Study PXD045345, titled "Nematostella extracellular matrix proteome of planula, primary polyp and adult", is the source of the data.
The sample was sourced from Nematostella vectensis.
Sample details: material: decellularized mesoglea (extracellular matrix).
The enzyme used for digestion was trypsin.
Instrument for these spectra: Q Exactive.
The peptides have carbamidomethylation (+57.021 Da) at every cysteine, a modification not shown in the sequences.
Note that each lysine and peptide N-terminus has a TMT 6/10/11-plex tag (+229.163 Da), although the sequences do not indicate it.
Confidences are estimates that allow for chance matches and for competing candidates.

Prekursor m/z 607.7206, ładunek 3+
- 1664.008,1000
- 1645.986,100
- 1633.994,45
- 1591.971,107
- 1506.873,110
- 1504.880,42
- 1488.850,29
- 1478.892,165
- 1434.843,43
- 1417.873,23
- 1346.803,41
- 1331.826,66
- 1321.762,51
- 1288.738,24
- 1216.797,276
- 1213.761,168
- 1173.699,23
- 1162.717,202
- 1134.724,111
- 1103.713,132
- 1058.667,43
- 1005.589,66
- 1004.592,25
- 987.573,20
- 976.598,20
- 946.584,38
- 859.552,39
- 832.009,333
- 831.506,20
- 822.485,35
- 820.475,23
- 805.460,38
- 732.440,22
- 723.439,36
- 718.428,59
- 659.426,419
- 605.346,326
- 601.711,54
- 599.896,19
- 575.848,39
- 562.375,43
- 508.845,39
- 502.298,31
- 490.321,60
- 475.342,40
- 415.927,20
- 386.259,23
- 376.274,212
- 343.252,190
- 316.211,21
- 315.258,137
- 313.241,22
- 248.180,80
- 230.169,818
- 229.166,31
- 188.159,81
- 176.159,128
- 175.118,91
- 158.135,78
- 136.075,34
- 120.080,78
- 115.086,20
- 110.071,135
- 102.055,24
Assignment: LFDISKPSVK
Est. probability: 99%
PTMs: only the fixed ones; Monoisotopic mass: 1820.1380 Da; Precursor mass error: +1.1 ppm; Intensity explained: 52%; Backbone bonds with an ion: 9 of 9; Source protein: Cleavage stimulation factor 50 kDa subunit (NEMVEDRAFT_v1g174858, A7SVS3); Location: 194-203; Neutral mass: 1820.140 Da; Order not shown by the fragments: none
Peak identities:
ion	m/z
imm. F	120.080
intact tag	230.169
a1	315.258
b1	343.252
y1	376.274
y2	475.342
b2	490.321
y5^2+	508.845
y3	562.375
y7-H2O^2+	599.896
parent-H2O^3+	601.711
b3	605.346
y4	659.426
b4	718.428
b9^2+	723.439
b5	805.460
y6	1103.713
a6	1134.724
b6	1162.717
y7	1216.797
y8	1331.826
b8	1346.803
y9	1478.892